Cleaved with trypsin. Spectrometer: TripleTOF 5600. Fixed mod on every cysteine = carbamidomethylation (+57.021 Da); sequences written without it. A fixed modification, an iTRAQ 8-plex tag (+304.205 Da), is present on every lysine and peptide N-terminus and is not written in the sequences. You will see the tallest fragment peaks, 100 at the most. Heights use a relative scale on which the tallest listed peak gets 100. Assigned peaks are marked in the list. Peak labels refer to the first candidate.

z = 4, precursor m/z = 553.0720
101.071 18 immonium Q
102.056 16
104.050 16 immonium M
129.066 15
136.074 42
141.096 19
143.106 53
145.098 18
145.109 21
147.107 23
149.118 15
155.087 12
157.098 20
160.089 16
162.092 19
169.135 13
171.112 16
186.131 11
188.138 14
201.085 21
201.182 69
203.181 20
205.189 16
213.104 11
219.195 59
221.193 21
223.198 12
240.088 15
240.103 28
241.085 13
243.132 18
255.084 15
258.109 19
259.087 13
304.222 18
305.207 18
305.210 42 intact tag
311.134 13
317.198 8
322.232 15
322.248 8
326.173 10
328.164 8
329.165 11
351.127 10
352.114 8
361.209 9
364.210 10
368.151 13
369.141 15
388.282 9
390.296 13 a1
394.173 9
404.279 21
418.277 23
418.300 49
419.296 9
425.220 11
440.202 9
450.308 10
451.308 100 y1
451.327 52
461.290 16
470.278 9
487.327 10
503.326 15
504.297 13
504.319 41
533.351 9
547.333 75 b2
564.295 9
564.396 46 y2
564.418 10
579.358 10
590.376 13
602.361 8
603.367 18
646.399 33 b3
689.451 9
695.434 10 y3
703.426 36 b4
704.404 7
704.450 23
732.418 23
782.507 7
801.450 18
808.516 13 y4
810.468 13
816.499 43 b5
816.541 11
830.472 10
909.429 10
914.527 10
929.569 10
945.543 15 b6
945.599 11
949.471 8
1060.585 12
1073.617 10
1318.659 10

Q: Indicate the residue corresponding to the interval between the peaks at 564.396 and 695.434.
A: The interval measures 131.038 and matches methionine (M), residue mass 131.040.

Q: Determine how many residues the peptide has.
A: The peptide has 14 residues.

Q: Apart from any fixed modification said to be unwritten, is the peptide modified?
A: Modifications to report: none.

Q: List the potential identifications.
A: LEVGLEQQAELMLK
Confidence in the match: secure
Not ruled out: none